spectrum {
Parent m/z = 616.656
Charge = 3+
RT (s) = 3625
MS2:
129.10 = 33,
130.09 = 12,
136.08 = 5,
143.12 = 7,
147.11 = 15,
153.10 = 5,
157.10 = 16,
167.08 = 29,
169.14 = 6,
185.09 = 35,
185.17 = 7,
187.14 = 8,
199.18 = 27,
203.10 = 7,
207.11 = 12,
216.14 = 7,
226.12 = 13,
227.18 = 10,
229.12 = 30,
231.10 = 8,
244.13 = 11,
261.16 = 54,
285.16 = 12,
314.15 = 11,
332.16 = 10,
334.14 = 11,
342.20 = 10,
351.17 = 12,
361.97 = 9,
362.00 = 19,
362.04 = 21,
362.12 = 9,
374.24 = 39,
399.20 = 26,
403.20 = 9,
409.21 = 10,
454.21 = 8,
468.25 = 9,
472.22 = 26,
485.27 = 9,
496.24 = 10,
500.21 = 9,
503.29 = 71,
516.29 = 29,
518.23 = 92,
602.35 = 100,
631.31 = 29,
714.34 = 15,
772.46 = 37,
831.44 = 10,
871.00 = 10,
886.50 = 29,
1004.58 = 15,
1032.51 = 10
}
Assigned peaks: y1 (147.11); y2 (261.16); y3 (374.24); y4 (503.29); y5 (602.35); y7 (772.46); y8 (886.50); b2 (185.09); b3 (332.16); b4 (403.20); b5 (518.23); b6 (631.31); y1-H2O (129.10); y1-NH3 (130.09); y2-NH3 (244.13); y4-H2O (485.27); b2-H2O (167.08); b3-H2O (314.15); b5-H2O (500.21); b7-H2O (714.34); a2 (157.10); TT internal (203.10); DL internal (229.12); TE internal (231.10); NGL internal (285.16); FAD internal (334.14); LVE internal (342.20)
ID: PSFADLTTENGLVELNK (prob. 99%)
Mods: none | Chemical formula: C81H130N20O29 | Theoretical neutral mass: 1846.9313 Da | Species: Dictyostelium discoideum | Precursor neutral mass: 1846.946 Da

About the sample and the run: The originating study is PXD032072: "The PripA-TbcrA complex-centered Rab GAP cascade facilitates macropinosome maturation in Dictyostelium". The biological material was derived from Dictyostelium discoideum. Digested with trypsin. Instrument: Q Exactive; fragmentation: HCD.